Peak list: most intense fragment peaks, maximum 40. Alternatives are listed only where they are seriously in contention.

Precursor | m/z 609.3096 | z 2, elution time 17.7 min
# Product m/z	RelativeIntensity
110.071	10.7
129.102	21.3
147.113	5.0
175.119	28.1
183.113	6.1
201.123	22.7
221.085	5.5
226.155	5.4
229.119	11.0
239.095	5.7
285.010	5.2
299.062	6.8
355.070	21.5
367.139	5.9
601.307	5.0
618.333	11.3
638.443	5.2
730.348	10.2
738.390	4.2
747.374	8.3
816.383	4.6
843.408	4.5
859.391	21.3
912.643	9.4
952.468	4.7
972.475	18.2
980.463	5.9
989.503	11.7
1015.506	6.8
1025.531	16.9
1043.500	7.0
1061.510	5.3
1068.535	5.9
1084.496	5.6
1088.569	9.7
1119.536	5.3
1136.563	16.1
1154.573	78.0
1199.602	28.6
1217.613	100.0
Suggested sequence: EVIEESRAER 99%
Theoretical neutral mass: 1216.6048 Da; Precursor mass error: -0.1 ppm; Backbone bonds with an ion: 5 of 9; Protein match: Caveolae-associated protein 1 (CAVIN1, Q6NZI2); Position in protein: 211-220; Neutral mass: 1216.605 Da; Stretches of unproven order: I3-E4, S6-E9
What each peak is: 1217.613 is p; 175.119 is y1; 201.123 is a2; 859.391 is y7-NH3; 972.475 is y8-NH3; 989.503 is y8; 618.333 is y5; 229.119 is b2; 730.348 is y6-NH3; 1088.569 is y9; 747.374 is y6; 1043.500 is b9; 1015.506 is a9; 601.307 is y5-NH3

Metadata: Source species: Homo sapiens. The sample: material: lung tumor tissue; clinical group: non-small cell lung carcinoma; extract: MHC class I immunoprecipitation (W6/32), eluted peptides. The peptides went into the measurement without being digested by a protease. The mass spectrometer was orbitrap.